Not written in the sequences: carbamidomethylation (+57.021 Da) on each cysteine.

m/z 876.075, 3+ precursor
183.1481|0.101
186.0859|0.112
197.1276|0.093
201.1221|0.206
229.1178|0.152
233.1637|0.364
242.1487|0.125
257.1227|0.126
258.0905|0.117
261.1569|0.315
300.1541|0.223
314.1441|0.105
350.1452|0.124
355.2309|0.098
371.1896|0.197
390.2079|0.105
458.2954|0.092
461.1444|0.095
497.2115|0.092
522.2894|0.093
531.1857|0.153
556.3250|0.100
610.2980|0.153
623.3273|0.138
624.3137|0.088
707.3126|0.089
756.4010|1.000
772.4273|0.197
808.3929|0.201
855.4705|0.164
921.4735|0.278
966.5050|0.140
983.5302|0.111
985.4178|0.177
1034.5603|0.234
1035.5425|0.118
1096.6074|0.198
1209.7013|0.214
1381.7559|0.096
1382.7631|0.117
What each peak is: 756.40 (y6), 1209.70 (y10), 1096.61 (y9), 855.47 (y7), 531.19 (int PCTGD), 610.30 (int PHDFL), 966.51 (y8-17), 257.12 (b3), 242.15 (int AGI), 350.15 (int PHD), 186.09 (int GAG), 983.53 (y8), 314.14 (b4), 355.23 (int LLQ), 461.14 (int QGCD), 522.29 (y4), 497.21 (int PHDF)
Putative IDs:
#1 GAQGCDPCTGDGAGILLQVPHDFLK, 90%
Modified residues: only the fixed ones
Chemical formula: C112H176N32O37S2
Monoisotopic mass: 2625.2316 Da
Intensity explained: 45%
Cleavages seen: 8 of 24
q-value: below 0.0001
From protein: Glutamate synthase [NADPH] large chain (gltB, A0A0K2GHL8)
Neutral mass: 2625.203 Da

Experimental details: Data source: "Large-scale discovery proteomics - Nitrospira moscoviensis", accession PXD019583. The sample was prepared from Nitrospira moscoviensis. Sample details: run type: fraction series; strain: M-1; genome: NZ_CP011801.1; material: cells; medium: NOB mineral salts medium with nitrite; setting: membrane bioreactor, steady state; extract: soluble protein fraction, high pH reversed-phase fractionated; fraction: high pH fraction 6. Protease used: trypsin. Mass spectrometer: Q Exactive.